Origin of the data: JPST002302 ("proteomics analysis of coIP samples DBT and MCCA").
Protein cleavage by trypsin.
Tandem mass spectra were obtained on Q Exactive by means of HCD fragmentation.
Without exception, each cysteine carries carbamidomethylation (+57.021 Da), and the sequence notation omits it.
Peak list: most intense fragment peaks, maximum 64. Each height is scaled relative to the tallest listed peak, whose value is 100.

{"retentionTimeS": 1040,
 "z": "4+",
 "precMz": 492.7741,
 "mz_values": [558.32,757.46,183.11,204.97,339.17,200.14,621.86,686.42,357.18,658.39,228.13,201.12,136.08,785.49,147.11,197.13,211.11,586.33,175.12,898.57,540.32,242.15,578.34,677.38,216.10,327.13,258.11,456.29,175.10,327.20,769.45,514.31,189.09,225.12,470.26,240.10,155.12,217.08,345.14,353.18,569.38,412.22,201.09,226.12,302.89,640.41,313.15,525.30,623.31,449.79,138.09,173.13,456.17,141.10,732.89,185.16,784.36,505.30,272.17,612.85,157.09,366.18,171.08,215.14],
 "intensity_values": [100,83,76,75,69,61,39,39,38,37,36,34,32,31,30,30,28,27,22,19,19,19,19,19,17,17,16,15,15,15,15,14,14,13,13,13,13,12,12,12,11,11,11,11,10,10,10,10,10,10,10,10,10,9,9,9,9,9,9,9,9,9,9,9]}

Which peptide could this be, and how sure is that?
EVQLQQSGAELVKPGASVK [confident]

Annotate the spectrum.
- 147.11: y1
- 201.12: a2
- 211.11: b2-H2O
- 216.10: internal SGA
- 226.12: internal PGA
- 240.10: internal GAE-H2O
- 258.11: internal GAE
- 313.15: internal PGAS
- 339.17: b3-H2O
- 345.14: internal SGAE
- 357.18: b3
- 412.22: internal PGASV
- 449.79: y9++
- 470.26: b4
- 505.30: y10-H2O++
- 514.31: y10++
- 540.32: y6-H2O
- 558.32: y6
- 578.34: y12++
- 612.85: y13-H2O++
- 621.86: y13++
- 677.38: y14-NH3++
- 686.42: y7
- 785.49: y8
- 898.57: y9

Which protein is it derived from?
VDJ complex (A0NA69), residues 20 to 38; number of other genes with the same peptide: 3.